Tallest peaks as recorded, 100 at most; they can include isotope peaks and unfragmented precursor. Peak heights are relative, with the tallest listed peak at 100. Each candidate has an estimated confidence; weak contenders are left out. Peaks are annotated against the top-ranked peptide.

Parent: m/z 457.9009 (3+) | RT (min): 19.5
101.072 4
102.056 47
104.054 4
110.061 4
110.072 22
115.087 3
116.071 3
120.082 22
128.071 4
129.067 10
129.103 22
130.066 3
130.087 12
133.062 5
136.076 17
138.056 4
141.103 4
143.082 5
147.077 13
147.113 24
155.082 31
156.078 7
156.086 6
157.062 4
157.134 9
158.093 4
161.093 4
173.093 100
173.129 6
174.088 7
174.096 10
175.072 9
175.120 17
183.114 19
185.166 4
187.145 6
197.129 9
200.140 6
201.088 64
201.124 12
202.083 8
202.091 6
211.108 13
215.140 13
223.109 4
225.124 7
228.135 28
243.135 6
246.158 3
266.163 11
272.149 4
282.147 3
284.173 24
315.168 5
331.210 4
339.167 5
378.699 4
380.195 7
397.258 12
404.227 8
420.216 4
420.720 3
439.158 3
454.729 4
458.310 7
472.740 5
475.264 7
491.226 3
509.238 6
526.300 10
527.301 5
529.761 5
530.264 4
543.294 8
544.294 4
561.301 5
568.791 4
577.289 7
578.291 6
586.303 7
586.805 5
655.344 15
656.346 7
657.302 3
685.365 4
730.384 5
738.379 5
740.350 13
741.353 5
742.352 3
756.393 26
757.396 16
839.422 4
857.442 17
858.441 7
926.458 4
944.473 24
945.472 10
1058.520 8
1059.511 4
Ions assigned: 102.06 -> imm. E, 110.07 -> imm. H, 129.10 -> y_1-H2O, 130.09 -> y_1-NH3, 147.11 -> y_1, 173.09 -> a_2, 174.09 -> NS-CO internal, 174.10 -> a_2 M+1, 200.14 -> LN-CO internal, 201.09 -> b_2, 202.08 -> NS internal, 202.09 -> b_2 M+1, 215.14 -> EL-CO internal, 225.12 -> EL-H2O internal, 228.14 -> LN internal, 243.14 -> EL internal, 266.16 -> y_2-H2O, 284.17 -> y_2, 315.17 -> LNS internal, 378.70 -> y_6++, 380.20 -> ELH internal, 397.26 -> y_3, 420.22 -> y_7-H2O++, 420.72 -> y_7-H2O++ M+1, 472.74 -> y_8++, 509.24 -> EELH internal, 526.30 -> y_4, 527.30 -> y_4 M+1, 529.76 -> y_9++, 530.26 -> y_9++ M+1, 586.30 -> y_10++, 586.81 -> y_10++ M+1, 655.34 -> y_5, 656.35 -> y_5 M+1, 738.38 -> y_6-H2O, 756.39 -> y_6, 757.40 -> y_6 M+1, 839.42 -> y_7-H2O, 857.44 -> y_7, 858.44 -> y_7 M+1, 926.46 -> y_8-H2O, 944.47 -> y_8, 945.47 -> y_8 M+1, 1058.52 -> y_9
ID: AELNSTTEELHK (confident)
Modified residues: none; Formula: C57H94N16O23; Calculated monoisotopic mass: 1370.6678 Da; Explained intensity: 62%; Protein's organism: Homo sapiens; Precursor neutral mass: 1370.681 Da; Stretches of unproven order: A1-E2

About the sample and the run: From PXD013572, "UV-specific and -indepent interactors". Source organism: Homo sapiens. The study defines how the transcription-coupled repair complex (CSB, CSA, UVSSA, TFIIH) assembles on DNA damage-stalled RNA polymerase II, using isogenic knockout U2OS cells. Label-free mass spectrometry of chromatin pull-downs identified UV-specific and UV-independent interactors of UVSSA, comparing UV-irradiated with mock-treated cells in four biological replicates. The runs here are all from UV-irradiated cells. Chromatin-enriched fractions, benzonase-solubilised, GFP-Trap pull-down 1 h after UV-C (20 J/m2) or mock; on-bead trypsin digestion, C18 StageTip desalting; EASY-nLC 1000 C18 nanoLC, Q Exactive positive-mode top-7 DDA, label-free quantification in MaxQuant. The sample: strain: U2OS Flp-In/T-REx; material: cells, chromatin-enriched fraction; treatment: UV-C irradiation; dose: 20 J/m2; time: 1 h after UV; medium: DMEM with 10% fetal bovine serum. Enzyme used for proteolysis: trypsin. The spectra come from Q Exactive, and fragmentation was by HCD.